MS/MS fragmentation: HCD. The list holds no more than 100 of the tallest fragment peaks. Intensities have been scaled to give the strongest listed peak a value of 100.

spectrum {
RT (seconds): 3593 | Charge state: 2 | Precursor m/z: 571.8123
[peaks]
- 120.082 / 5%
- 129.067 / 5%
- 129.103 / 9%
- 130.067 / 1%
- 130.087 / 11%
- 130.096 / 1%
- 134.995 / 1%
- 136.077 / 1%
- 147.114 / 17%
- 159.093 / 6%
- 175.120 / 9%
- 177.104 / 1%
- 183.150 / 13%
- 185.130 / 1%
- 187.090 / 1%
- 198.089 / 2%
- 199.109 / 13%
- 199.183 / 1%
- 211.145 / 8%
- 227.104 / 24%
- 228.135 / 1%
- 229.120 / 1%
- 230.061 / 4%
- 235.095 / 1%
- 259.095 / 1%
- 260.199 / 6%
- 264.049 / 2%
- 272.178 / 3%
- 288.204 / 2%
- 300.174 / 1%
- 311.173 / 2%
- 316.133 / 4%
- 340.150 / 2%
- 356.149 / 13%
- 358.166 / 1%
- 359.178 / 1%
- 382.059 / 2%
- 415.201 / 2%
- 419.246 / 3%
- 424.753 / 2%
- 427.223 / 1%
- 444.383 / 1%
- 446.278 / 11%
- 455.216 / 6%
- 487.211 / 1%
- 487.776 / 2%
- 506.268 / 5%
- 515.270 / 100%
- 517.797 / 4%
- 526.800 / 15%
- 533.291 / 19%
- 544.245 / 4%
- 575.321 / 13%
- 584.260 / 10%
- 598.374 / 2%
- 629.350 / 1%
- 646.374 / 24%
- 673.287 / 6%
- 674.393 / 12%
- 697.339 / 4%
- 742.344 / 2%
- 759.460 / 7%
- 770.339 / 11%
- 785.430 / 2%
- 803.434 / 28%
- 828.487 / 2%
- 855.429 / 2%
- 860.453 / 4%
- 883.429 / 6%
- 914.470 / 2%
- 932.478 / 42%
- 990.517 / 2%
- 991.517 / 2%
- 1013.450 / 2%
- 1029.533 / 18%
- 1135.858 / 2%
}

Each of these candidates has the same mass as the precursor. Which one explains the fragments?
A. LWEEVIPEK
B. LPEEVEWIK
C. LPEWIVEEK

LPEEVEWIK, option B. Ion matches (b and y): 4 for A, 12 for B and 6 for C.

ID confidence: high
Peak identities: 147.114 y1 | 260.199 y2 | 446.278 y3 | 575.321 y4 | 674.393 y5 | 803.434 y6 | 932.478 y7 | 1029.533 y8 | 515.270 y8 2+ | 211.145 b2 | 697.339 b6 | 883.429 b7 | 129.103 y1-H2O | 130.087 y1-NH3 | 785.430 y6-H2O | 914.470 y7-H2O | 506.268 y8-H2O 2+ | 183.150 a2 | 855.429 a7 | 199.109 internal PE-CO | 227.104 internal PE | 229.120 internal EV | 259.095 internal EE | 272.178 internal WI-CO | 300.174 internal WI | 316.133 internal EW | 340.150 internal EEV-H2O | 356.149 internal PEE | 358.166 internal EEV | 415.201 internal VEW | 455.216 internal PEEV | 544.245 internal EVEW | 584.260 internal PEEVE | 770.339 internal PEEVEW | 159.093 immonium W